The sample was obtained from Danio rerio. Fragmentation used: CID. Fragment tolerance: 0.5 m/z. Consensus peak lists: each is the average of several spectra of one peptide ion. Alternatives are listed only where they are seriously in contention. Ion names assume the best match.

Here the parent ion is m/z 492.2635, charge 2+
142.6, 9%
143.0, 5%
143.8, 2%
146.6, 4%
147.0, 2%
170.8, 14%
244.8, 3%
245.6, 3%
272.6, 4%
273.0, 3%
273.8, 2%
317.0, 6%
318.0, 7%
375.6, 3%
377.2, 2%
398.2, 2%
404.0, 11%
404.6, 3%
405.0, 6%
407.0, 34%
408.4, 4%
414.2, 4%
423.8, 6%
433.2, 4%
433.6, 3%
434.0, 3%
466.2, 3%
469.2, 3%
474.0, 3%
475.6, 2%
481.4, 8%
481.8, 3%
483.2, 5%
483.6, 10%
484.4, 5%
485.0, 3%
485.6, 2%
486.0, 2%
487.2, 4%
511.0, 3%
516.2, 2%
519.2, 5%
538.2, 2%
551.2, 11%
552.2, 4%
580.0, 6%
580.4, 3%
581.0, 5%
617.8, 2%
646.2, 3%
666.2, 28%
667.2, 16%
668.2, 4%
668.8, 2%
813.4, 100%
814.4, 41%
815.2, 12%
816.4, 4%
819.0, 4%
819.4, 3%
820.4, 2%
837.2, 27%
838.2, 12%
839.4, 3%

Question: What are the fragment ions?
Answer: y7 813.4; y7 iso1 814.4; y7++ 407.0; y6 666.2; b8 837.2; b2 170.8; b8 iso1 838.2; y4 404.0; y5 551.2; b3 318.0; y3 317.0; b5 580.0; a2 143.0; y1 147.0

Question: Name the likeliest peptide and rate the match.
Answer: GIFDFSGIK (almost certain)

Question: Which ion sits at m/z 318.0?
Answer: Identity of m/z 318.0: b3 - the first 3 residues (GIF), charge 1+.